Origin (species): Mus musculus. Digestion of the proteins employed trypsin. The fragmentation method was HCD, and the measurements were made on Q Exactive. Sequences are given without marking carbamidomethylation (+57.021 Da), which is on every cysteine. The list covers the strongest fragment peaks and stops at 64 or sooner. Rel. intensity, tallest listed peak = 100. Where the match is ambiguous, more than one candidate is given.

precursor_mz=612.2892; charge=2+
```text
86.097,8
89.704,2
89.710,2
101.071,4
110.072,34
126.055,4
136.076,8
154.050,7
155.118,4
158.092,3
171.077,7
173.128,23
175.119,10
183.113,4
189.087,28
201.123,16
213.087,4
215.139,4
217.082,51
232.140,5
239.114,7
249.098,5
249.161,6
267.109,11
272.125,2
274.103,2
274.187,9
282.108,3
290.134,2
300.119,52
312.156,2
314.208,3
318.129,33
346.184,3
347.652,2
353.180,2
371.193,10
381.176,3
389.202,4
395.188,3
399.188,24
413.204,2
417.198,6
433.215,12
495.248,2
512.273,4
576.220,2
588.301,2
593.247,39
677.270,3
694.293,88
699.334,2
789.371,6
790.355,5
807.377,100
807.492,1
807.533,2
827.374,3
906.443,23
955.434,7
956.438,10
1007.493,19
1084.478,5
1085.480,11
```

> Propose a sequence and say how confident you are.
SETVLTCSNGR (confidence 99%)

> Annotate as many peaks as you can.
86.10 is imm(L/I) | 158.09 is y1-NH3 | 173.13 is TV-CO internal | 175.12 is y1 | 183.11 is TV-H2O internal | 189.09 is a2 | 201.12 is TV internal | 215.14 is LT internal | 217.08 is b2 | 232.14 is y2 | 290.13 is a3 | 300.12 is b3-H2O | 314.21 is TVL internal | 318.13 is b3 | 346.18 is y3 | 347.65 is y6++ | 389.20 is a4 | 395.19 is y7-H2O++ | 399.19 is b4-H2O | 417.20 is b4 | 433.22 is y4 | 495.25 is y9-H2O++ | 512.27 is b5-H2O | 576.22 is y5-NH3 | 593.25 is y5 | 677.27 is y6-NH3 | 694.29 is y6 | 789.37 is y7-H2O | 790.36 is y7-NH3 | 807.38 is y7 | 906.44 is y8 | 1007.49 is y9

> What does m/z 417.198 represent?
It is b4 at m/z 417.198: the first 4 residues (SETV), charge 1+.

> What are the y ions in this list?
y1, y2, y3, y4, y5, y6, y7, y8 and y9.

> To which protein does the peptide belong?
Integrin alpha-3 (Itga3, Q62470), residues 900 to 910.

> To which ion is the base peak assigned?
For m/z 807.377, the assignment is y7: the last 7 residues (LTCSNGR), charge 1+.